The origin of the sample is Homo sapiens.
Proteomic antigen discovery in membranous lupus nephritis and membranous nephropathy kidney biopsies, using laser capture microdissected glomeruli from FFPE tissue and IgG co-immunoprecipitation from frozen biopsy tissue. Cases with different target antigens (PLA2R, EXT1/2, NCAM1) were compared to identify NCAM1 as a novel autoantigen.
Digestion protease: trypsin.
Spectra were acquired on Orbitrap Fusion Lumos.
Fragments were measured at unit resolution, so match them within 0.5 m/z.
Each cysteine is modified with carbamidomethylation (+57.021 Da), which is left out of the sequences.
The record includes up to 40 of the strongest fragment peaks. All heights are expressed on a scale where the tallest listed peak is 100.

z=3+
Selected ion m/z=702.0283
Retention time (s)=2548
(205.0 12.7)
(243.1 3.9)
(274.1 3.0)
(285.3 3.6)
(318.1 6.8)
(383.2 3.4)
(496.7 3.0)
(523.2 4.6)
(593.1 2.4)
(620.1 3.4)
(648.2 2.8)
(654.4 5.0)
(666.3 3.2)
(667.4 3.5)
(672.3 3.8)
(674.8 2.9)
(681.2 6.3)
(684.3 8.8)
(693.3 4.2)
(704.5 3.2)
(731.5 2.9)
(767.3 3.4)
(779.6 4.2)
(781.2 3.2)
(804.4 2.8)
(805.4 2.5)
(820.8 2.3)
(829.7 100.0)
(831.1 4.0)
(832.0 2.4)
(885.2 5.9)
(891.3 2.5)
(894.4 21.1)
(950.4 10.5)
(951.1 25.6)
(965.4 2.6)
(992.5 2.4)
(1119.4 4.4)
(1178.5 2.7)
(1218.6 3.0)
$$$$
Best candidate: GM[+15.9949]LEPVQRPDVVLMGAGYR [near certain]
Mass error: +1.2 ppm
Bonds covered: 8 of 18
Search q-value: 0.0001
From protein: Basement membrane-specific heparan sulfate proteoglycan core protein (HSPG2, P98160)
Protein positions: 625-643
Measured neutral mass: 2103.063 Da
Marked peaks: 829.7 y15^2; 894.4 y16^2; 205.0 b2; 950.4 y17^2; 318.1 b3; 654.4 y6; 523.2 y5; 667.4 y12^2; 767.3 y7; 731.5 y13^2